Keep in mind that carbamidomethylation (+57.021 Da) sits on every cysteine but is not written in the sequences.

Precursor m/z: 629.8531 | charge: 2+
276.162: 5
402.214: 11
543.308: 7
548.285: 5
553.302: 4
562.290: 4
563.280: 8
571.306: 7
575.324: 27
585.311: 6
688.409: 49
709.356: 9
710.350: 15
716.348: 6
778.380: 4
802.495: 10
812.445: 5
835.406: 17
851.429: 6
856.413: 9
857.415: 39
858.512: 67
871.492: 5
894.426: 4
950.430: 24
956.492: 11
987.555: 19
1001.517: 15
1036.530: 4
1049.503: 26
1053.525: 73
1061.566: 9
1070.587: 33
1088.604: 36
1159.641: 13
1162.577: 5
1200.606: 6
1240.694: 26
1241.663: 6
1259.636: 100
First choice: VATEGLLWLTR
Assignment confidence: very strong
PTMs: none | Formula: C58H95N15O16 | Calculated mass: 1257.7081 Da | Precursor mass error: -13.1 ppm | Backbone bonds with an ion: 7 of 10 | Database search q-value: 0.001 | Cleavage: one end was not made by the enzyme | Residues the ladder does not order: G5-L6, W8-L9, T10-R11
Fragment assignments: 276.16 -> y2+ | 543.31 -> a6+ | 553.30 -> b6-H2O+ | 571.31 -> b6+ | 575.32 -> y4+ | 688.41 -> y5+ | 858.51 -> y7+ | 987.56 -> y8+ | 1070.59 -> y9-H2O+ | 1088.60 -> y9+ | 1159.64 -> y10+

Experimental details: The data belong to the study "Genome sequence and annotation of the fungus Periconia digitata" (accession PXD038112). The sample originates from Periconia digitata. The protease here was trypsin. Acquisition instrument: timsTOF Pro.